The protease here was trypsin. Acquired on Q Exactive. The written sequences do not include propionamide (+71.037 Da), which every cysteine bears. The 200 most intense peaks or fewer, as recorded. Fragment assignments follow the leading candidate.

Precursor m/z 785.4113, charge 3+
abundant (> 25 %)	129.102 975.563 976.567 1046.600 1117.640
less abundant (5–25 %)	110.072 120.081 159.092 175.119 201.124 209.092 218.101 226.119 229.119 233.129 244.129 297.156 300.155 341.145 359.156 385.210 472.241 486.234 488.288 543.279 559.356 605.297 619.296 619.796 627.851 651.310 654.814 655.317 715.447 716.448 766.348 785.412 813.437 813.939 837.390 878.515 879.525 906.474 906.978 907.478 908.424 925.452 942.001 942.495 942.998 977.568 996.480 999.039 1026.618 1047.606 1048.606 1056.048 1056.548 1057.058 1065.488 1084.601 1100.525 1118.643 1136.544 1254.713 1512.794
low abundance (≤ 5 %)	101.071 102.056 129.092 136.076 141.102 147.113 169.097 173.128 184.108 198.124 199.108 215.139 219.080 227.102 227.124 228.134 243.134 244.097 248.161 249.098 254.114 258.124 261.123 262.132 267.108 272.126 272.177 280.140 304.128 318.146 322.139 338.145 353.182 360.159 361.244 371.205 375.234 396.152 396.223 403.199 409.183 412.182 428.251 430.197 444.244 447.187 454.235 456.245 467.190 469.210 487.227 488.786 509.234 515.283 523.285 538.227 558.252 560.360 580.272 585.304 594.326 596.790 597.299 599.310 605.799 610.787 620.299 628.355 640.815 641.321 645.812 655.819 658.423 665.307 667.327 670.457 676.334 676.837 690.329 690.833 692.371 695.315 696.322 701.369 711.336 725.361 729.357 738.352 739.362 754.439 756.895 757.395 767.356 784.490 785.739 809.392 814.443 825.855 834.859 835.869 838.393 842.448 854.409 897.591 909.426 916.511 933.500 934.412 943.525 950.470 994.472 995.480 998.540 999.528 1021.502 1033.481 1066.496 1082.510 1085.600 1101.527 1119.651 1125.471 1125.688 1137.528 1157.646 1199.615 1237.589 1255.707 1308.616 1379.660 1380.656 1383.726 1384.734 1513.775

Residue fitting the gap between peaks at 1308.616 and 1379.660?
Between the peaks lies a gap of 71.044, matching alanine (A), for which the residue mass is 71.037.

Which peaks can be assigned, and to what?
175.119  y(1) +R
375.234  y(3) +TV
559.356  y(5) +AL
658.423  y(6) +V
715.447  y(7) +G
878.515  y(8) +Y
975.563  y(9) +P
488.288  y(9)^2+
1046.600  y(10) +A
1117.640  y(11) +A
627.851  y(12)^2+ +H
1383.726  y(13) +E
692.371  y(13)^2+
1512.794  y(14) +E
756.895  y(14)^2+
813.437  y(15)^2+ +I
906.474  y(16)^2+ +W
942.001  y(17)^2+ +A
998.540  y(18)^2+ +L
1056.048  y(19)^2+ +D
244.129  b(2) +DK
359.156  b(3) +D
472.241  b(4) +L
543.279  b(5) +A
729.357  b(6) +W
842.448  b(7) +I
1100.525  b(9) +EE
1237.589  b(10) +H
619.296  b(10)^2+
1308.616  b(11) +A
654.814  b(11)^2+
1379.660  b(12) +A
690.329  b(12)^2+
226.119  b(2)-H2O
227.102  b(2)-NH3
341.145  b(3)-H2O
454.235  b(4)-H2O
1082.510  b(9)-H2O
610.787  b(10)-NH3^2+
645.812  b(11)-H2O^2+
925.452  b(17)-NH3^2+
444.244  a(4)
515.283  a(5)
814.443  a(7)
785.412  precursor^3+
141.102  int(AP-CO)
169.097  int(AP)
173.128  int(TV-CO)
201.124  int(TV)
215.139  int(LT)
228.134  int(GVA)
229.119  int(DL)
233.129  int(PY-CO)
243.134  int(IE)
249.098  int(EH-H2O)
258.124  int(AW)
261.123  int(PY)
267.108  int(EH)
280.140  int(HAA)
300.155  int(DLA)
318.146  int(PYG)
338.145  int(EHA)
371.205  int(LAW)
396.152  int(EEH)
403.199  int(AAPY)
409.183  int(EHAA)
428.251  int(KDLA)
467.190  int(EEHA)
486.234  int(DLAW)
509.234  int(IEEH)
102.056  immonium E
110.072  immonium H
136.076  immonium Y
159.092  immonium W
227.124  b(2)-H2O M+1
360.159  b(3) M+1
488.786  y(9)^2+ M+1
560.360  y(5) M+1
619.796  b(10)^2+ M+1
620.299  b(10)^2+ M+2
628.355  y(12)^2+ M+1
655.317  b(11)^2+ M+1
655.819  b(11)^2+ M+2
690.833  b(12)^2+ M+1
716.448  y(7) M+1
757.395  y(14)^2+ M+1
813.939  y(15)^2+ M+1
879.525  y(8) M+1
906.978  y(16)^2+ M+1
907.478  y(16)^2+ M+2
942.495  y(17)^2+ M+1
942.998  y(17)^2+ M+2
976.567  y(9) M+1
977.568  y(9) M+2
999.039  y(18)^2+ M+1
1047.606  y(10) M+1
1048.606  y(10) M+2
1056.548  y(19)^2+ M+1
1057.058  y(19)^2+ M+2
1101.527  b(9) M+1
1118.643  y(11) M+1
1119.651  y(11) M+2
1380.656  b(12) M+1
1384.734  y(13) M+1

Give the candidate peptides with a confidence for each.
DKDLAWIEEHAAPYGVALTVR [high, 99%]